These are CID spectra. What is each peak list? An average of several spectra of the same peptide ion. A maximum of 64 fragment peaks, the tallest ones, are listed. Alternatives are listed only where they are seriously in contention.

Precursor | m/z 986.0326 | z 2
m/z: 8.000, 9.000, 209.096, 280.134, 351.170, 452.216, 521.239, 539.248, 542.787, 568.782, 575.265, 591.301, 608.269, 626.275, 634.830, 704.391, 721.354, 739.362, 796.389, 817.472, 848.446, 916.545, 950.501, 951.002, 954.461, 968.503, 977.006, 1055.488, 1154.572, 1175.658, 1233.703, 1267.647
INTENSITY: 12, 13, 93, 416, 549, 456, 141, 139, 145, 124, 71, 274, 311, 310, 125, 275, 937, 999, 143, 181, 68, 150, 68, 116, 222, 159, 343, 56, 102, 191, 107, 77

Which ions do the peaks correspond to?
* 591.301 = y5
* 704.391 = y6
* 817.472 = y7
* 916.545 = y8
* 1175.658 = y11
* 950.501 = y19^2
* 209.096 = b2
* 280.134 = b3
* 351.170 = b4
* 452.216 = b5
* 539.248 = b6
* 626.275 = b7
* 739.362 = b8
* 796.389 = b9
* 954.461 = b11
* 1055.488 = b12
* 1154.572 = b13
* 1267.647 = b14
* 848.446 = b18^2
* 521.239 = b6-H2O
* 608.269 = b7-H2O
* 721.354 = b8-H2O
* 568.782 = b13-H2O^2
* 977.006 = prec-H2O^2
* 951.002 = y19^2 isotope

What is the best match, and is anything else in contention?
AHAATSSIGSATVIIAMLEK (prob. 99%)